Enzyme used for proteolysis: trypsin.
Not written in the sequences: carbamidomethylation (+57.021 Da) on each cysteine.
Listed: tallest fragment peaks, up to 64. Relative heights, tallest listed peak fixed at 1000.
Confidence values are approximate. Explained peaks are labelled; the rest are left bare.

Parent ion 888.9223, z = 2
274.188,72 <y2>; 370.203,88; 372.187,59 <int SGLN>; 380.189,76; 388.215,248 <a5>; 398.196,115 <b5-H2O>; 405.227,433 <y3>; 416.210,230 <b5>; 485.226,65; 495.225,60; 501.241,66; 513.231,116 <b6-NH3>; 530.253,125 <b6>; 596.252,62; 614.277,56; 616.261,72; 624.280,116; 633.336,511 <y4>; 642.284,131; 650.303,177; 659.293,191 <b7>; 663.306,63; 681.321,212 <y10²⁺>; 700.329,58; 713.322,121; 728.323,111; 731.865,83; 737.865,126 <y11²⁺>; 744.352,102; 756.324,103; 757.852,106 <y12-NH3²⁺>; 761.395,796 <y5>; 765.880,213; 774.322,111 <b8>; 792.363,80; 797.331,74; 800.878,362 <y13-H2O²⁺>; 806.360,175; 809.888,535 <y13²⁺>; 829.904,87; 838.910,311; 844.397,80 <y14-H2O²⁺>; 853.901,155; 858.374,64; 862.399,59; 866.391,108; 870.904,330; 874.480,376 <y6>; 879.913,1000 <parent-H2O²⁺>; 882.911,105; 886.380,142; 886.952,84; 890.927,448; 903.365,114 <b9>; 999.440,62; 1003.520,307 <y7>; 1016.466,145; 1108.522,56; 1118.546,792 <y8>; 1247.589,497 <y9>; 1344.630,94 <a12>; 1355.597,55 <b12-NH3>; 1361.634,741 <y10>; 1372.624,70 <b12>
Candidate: ASSGLNEDEIQK(succ)MVR [probable, 90%]
Modifications: succinylation on K12 | Calculated monoisotopic mass: 1775.8360 Da | Intensity explained: 66% | Cleavages seen: 11 of 14 | Measured neutral mass: 1775.830 Da | Order taken from the database: A1-S2, S3-G4, V14-R15